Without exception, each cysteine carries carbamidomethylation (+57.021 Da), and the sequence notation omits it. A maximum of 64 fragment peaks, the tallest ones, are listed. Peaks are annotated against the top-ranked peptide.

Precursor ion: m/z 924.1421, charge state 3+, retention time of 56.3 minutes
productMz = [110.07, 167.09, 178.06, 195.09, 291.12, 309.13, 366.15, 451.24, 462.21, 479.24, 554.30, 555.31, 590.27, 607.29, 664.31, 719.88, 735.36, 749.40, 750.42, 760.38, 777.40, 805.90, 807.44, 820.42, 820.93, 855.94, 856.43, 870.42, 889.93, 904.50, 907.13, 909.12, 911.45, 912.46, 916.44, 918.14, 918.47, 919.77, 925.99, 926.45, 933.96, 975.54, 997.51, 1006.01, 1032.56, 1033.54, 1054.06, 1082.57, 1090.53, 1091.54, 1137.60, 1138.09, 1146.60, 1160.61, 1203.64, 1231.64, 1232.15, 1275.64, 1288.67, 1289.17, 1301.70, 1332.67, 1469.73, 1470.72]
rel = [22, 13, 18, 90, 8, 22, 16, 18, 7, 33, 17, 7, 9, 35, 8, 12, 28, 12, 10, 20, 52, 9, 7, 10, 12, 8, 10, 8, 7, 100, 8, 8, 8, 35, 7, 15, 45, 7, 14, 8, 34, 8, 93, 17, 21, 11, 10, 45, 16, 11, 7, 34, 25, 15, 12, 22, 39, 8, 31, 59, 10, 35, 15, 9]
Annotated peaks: [(554.30, "y6"), (750.42, "y8 +PV"), (807.44, "y9 +G"), (904.50, "y10 +P"), (975.54, "y11 +A"), (1032.56, "y12 +G"), (1160.61, "y13 +Q"), (1275.64, "y14 +D"), (1332.67, "y15 +G"), (1469.73, "y16 +H"), (735.36, "y16^2+"), (820.42, "y18^2+ +GL"), (855.94, "y19^2+ +A"), (997.51, "y22^2+ +P(ox)GL"), (1054.06, "y23^2+ +L"), (1082.57, "y24^2+ +G"), (1146.60, "y25^2+ +Q"), (1231.64, "y27^2+ +GL"), (1288.67, "y28^2+ +N"), (195.09, "b2 +GH"), (309.13, "b3 +N"), (366.15, "b4 +G"), (479.24, "b5 +L"), (607.29, "b6 +Q"), (664.31, "b7 +G"), (777.40, "b8 +L"), (1301.70, "b14"), (719.88, "b15^2+ +H"), (805.90, "b17^2+ +GD"), (933.96, "b20^2+ +QGA"), (1137.60, "y25-H2O^2+"), (1138.09, "y25-NH3^2+"), (291.12, "b3-H2O"), (462.21, "b5-NH3"), (590.27, "b6-NH3"), (760.38, "b8-NH3"), (889.93, "b19-NH3^2+"), (167.09, "a2"), (451.24, "a5"), (918.14, "precursor-H2O^3+"), (918.47, "precursor-NH3^3+"), (110.07, "imm(H)"), (820.93, "y18^2+ 13C"), (856.43, "y19^2+ 13C"), (1232.15, "y27^2+ 13C"), (1289.17, "y28^2+ 13C")]
Sequence: GHNGLQGLP(ox)GLAGLHGDQGAPGPVGPAGPR
Assignment confidence: 70%
Neutral mass: 2769.404 Da

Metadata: The sample was sourced from Rattus norvegicus. Sample details: material: decellularized polycaprolactone fiber reinforced biotube. Digestion enzyme: trypsin. MS instrument: Orbitrap Fusion | fragmentation: HCD.